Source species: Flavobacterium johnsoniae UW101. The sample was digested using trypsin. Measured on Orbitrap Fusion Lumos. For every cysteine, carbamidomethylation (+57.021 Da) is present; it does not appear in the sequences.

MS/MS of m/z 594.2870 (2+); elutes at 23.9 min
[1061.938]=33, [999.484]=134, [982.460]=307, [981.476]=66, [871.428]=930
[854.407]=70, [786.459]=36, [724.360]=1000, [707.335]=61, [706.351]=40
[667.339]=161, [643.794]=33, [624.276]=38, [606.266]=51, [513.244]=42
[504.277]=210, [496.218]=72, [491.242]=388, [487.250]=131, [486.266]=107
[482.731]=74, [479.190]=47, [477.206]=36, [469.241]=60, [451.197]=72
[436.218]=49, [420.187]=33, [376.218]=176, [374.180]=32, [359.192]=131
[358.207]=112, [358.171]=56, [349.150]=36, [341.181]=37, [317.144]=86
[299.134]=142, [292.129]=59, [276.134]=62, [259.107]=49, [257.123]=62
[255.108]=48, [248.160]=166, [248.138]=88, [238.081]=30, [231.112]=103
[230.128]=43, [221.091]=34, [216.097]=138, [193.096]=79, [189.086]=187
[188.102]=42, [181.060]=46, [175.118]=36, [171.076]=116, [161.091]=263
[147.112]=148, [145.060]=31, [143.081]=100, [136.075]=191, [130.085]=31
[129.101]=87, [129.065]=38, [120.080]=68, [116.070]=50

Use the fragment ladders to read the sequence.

Precursor at m/z 594.2870 and 2+, hence neutral mass 1186.559 Da.

The y ions, taken from the C-terminus, build up from water plus a proton (19.018):
y1 147.112: +128.094 = K
y2 248.160: +101.048 = T
y3 376.218: +128.058 = Q
y4 504.277: +128.059 = Q
y5 667.339: +163.062 = Y
y6 724.360: +57.021 = G
y7 871.428: +147.068 = F
y8 999.484: +128.056 = Q
MH+ - last y ion: 188.08 = a gap that could be S + T

b ions: N-terminus first, starting mass one proton (1.007):
b2 189.086: +188.079 = a gap that could be G + M, or S + T
b3 317.144: +128.058 = Q

Combined: <gap 188.079>QFGYQQTK. These steps give only the mass of each gap.

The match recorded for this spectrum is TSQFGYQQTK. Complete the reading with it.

TS weighs 188.080, for the gap of 188.079.
Total: 1186.562 Da calculated, 1186.559 Da from the precursor.

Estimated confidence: secure
What each peak is: {"y1": 147.112, "y2": 248.160, "y3": 376.218, "y4": 504.277, "y5": 667.339, "y6": 724.360, "y7": 871.428, "y7 2+": 436.218, "y8": 999.484, "b2": 189.086, "b3": 317.144, "y1-H2O": 129.101, "y1-NH3": 130.085, "y3-H2O": 358.207, "y3-NH3": 359.192, "y4-H2O": 486.266, "y4-NH3": 487.250, "y6-H2O": 706.351, "y6-NH3": 707.335, "y7-NH3": 854.407, "y8-H2O": 981.476, "y8-NH3": 982.460, "y8-H2O 2+": 491.242, "b2-H2O": 171.076, "b3-H2O": 299.134, "a2": 161.091, "internal-SQ-CO": 188.102, "internal-GY-CO": 193.096, "internal-SQ": 216.097, "internal-GY": 221.091, "internal-QF-CO": 248.138, "internal-QQ": 257.123, "internal-QF": 276.134, "internal-YQ": 292.129, "internal-GYQ": 349.150, "internal-QQT": 358.171, "internal-YQQ": 420.187, "internal-GYQQ": 477.206, "internal-QFGY": 496.218, "Imm-F": 120.080, "Imm-Y": 136.075}